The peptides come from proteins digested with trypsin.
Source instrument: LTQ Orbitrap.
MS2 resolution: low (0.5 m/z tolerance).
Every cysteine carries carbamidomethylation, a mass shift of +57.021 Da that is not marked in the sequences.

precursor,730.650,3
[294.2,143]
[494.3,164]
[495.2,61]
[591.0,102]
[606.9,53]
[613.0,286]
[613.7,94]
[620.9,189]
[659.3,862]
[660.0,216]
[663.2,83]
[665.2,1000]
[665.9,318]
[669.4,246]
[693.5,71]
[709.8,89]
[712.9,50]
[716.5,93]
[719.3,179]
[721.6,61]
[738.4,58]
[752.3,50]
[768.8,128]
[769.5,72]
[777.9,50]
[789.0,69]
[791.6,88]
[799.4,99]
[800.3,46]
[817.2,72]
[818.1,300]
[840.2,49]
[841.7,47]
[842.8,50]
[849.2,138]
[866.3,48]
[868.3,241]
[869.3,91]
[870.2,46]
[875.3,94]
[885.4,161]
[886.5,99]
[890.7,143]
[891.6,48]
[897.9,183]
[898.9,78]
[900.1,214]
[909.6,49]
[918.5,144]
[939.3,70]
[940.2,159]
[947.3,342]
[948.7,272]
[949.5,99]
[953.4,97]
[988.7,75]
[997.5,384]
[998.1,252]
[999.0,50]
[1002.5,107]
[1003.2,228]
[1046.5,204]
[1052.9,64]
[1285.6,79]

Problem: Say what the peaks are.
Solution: 294.2 y2, 494.3 y4, 738.4 y6, 885.4 y7, 789.0 y14++, 918.5 y17++, 947.3 y18++, 997.5 y19++, 799.4 b10, 791.6 b16++, 849.2 b17++, 909.6 y17-H2O++, 897.9 y18-H3PO4++, 900.1 b19-H3PO4++, 940.2 b19-H2O++, 613.0 y10++ or y17+++, 665.2 y20-H3PO4+++ or y19+++, 868.3 b11-H3PO4 or y7-NH3, 875.3 y16++ or b18-H2O++, 948.7 y19-H3PO4++ or b19++, 495.2 y4 13C, 886.5 y7 13C

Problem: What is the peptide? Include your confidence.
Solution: VPTGSDGGAGS[Phospho]PNKFEDAEFK
Chance of being right: 98%
Competing matches: n/a

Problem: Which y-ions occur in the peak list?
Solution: y2, y4, y6, y7, y14, y17, y18 and y19.

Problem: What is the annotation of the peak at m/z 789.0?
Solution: That peak, m/z 789.0, is y14++: the last 14 residues (GAGSPNKFEDAEFK), charge 2+.

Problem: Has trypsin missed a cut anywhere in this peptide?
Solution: 1 in total, after K14.

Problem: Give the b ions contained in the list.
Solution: b10, b16 and b17.